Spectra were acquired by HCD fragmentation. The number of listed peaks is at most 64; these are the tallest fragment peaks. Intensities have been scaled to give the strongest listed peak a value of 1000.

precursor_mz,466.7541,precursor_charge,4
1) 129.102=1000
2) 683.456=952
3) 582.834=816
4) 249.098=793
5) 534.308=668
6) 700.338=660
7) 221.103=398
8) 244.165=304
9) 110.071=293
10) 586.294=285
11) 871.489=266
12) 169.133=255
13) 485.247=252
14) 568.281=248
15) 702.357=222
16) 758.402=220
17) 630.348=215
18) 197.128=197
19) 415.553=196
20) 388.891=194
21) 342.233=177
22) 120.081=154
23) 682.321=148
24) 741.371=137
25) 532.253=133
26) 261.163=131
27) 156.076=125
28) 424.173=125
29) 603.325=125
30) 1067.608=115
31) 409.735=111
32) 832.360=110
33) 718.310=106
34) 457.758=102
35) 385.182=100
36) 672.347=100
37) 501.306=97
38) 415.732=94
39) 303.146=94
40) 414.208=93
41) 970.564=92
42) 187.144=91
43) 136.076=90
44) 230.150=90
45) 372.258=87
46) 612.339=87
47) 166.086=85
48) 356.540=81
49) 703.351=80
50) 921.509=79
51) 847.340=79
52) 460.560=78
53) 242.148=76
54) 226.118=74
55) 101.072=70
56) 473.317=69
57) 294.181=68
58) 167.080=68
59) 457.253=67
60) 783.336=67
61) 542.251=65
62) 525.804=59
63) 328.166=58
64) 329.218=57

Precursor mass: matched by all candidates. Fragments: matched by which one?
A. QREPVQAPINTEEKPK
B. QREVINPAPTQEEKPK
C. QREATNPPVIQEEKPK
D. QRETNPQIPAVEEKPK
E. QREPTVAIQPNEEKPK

Candidate C. Matched b and y fragment ions: 5 for A, 6 for B, 16 for C, 5 for D and 6 for E.

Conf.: 0.99
Labelled peaks: {"129.102": "y1-18", "582.834": "y10(2+)", "534.308": "y9(2+)", "700.338": "b6", "244.165": "y2", "586.294": "b5", "871.489": "y7", "169.133": "int. PV-28", "485.247": "b4", "568.281": "b5-18", "758.402": "y6", "630.348": "y5", "197.128": "int. PV", "388.891": "y10(3+)", "682.321": "b6-18", "741.371": "y6-17", "1067.608": "y9", "501.306": "y4", "414.208": "b3", "970.564": "y8", "372.258": "y3", "612.339": "y5-18", "356.540": "y9(3+)", "242.148": "y4-18(2+)", "101.072": "a1", "294.181": "int. PPV", "457.253": "a4"}